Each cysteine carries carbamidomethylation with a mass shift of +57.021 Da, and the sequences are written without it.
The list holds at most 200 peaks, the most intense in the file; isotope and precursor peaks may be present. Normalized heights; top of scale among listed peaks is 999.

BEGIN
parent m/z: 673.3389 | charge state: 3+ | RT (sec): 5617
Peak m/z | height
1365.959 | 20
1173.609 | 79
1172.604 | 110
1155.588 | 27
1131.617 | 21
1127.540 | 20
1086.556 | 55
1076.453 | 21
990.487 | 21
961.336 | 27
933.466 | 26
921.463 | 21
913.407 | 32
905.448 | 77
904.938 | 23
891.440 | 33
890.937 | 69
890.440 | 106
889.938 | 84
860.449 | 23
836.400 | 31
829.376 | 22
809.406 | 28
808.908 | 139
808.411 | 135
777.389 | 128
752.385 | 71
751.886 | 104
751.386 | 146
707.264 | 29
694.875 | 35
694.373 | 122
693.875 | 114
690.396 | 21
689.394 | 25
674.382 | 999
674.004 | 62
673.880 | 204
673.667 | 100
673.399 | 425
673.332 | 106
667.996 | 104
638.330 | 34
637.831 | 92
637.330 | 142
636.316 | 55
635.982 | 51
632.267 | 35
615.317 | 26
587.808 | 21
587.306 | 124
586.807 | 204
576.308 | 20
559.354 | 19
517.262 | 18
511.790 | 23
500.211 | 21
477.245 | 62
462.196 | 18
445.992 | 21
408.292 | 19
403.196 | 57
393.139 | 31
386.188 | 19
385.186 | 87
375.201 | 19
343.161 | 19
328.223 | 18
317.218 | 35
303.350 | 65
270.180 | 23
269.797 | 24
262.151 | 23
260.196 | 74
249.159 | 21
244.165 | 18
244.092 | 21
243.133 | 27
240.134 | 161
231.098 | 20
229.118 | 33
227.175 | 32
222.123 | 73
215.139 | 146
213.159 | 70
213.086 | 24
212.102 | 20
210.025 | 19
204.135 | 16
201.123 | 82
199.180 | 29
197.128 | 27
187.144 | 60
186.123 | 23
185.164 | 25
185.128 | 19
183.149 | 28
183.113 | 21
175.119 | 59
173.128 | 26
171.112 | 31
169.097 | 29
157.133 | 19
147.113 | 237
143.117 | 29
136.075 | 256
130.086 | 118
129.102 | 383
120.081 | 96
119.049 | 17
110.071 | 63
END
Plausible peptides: {"[-17.0265]-QKYNDITPALREECGIK": "99%"}
Error: +0.5 ppm; Matched intensity: 56%; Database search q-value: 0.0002; Neutral mass: 2016.995 Da
Fragment matches:
* 147.11 = y1
* 260.20 = y2
* 317.22 = y3
* 477.25 = y4
* 1172.60 = y10
* 586.81 = y10(2+)
* 637.33 = y11(2+)
* 693.88 = y12(2+)
* 751.39 = y13(2+)
* 808.41 = y14(2+)
* 889.94 = y15(2+)
* 240.13 = b2
* 403.20 = b3
* 632.27 = b5
* 129.10 = y1-18
* 130.09 = y1-17
* 1155.59 = y10-17
* 222.12 = b2-18
* 385.19 = b3-18
* 500.21 = b4-17
* 829.38 = b7-17
* 375.20 = a3
* 673.33 = p(3+)
* 143.12 = GI-28 internal
* 157.13 = AL-28 internal
* 169.10 = PA internal
* 171.11 = GI internal
* 185.13 = AL internal
* 187.14 = IT-28 internal
* 197.13 = IT-18 internal
* 201.12 = DI-28 internal
* 215.14 = IT internal
* 229.12 = DI internal
* 343.16 = NDI internal
* 393.14 = YND internal
* 136.08 = Y immonium
* 386.19 = b3-18 M+1
* 587.31 = y10(2+) M+1
* 587.81 = y10(2+) M+2
* 637.83 = y11(2+) M+1
* 638.33 = y11(2+) M+2
* 673.67 = p(3+) M+1
* 674.00 = p(3+) M+2
* 694.37 = y12(2+) M+1
* 694.88 = y12(2+) M+2
* 751.89 = y13(2+) M+1
* 752.39 = y13(2+) M+2
* 808.91 = y14(2+) M+1
* 809.41 = y14(2+) M+2
* 890.44 = y15(2+) M+1
* 890.94 = y15(2+) M+2
* 891.44 = y15(2+) M+3
* 1173.61 = y10 M+1

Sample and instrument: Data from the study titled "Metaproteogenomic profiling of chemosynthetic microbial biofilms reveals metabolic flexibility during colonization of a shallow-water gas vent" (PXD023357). Sample details: organism: microbial mat metagenome (Epsilon- and Gammaproteobacteria); material: filamentous microbial biofilm; setting: shallow-water marine gas vent, about 3 m depth; extract: total protein, Laemmli buffer and urea, in-gel trypsin digest; method: label-free nanoLC-MS/MS, C18, Q Exactive HF, data-dependent acquisition. Digestion protease: trypsin.